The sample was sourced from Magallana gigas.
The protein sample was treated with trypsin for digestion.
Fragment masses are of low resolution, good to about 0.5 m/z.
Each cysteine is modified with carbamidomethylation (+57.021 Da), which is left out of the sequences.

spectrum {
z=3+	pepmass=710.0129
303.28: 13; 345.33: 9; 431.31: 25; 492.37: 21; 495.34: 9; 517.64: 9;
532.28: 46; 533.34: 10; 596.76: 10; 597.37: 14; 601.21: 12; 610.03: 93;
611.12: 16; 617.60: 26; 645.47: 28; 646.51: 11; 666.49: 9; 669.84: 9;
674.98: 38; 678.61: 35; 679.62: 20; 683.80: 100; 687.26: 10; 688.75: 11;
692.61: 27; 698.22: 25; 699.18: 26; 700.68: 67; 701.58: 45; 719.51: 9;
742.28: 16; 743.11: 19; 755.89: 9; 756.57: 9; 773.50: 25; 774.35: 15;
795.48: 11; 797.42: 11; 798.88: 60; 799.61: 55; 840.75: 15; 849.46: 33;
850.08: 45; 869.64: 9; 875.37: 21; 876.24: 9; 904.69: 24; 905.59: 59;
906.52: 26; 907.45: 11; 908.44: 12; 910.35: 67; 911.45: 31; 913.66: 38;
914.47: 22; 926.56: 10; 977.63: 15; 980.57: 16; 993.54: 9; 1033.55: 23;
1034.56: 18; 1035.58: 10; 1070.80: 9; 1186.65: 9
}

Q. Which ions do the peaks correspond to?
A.
303.28  y2 +QR
431.31  y3 +Q
532.28  y4 +T
645.47  y5 +I
773.50  y6 +Q
993.54  y8 +GY
610.03  y10^2 +PQ
666.49  y11^2 +L
797.42  b6
910.35  b7 +L
596.76  b10^2 +PQG
678.61  b11^2 +Y
798.88  b13^2 +QI
849.46  b14^2 +T
913.66  b15^2 +Q
977.63  b16^2 +Q
495.34  b8-H2O^2
533.34  y4+i
646.51  y5+i
774.35  y6+i
911.45  b7+i

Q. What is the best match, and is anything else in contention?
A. HYFYADLPQGYQITQQR
How sure: confident

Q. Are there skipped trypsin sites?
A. Zero.

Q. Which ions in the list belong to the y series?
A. y2, y3, y4, y5, y6, y8, y10 and y11.

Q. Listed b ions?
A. b6, b7, b10, b11, b13, b14, b15 and b16.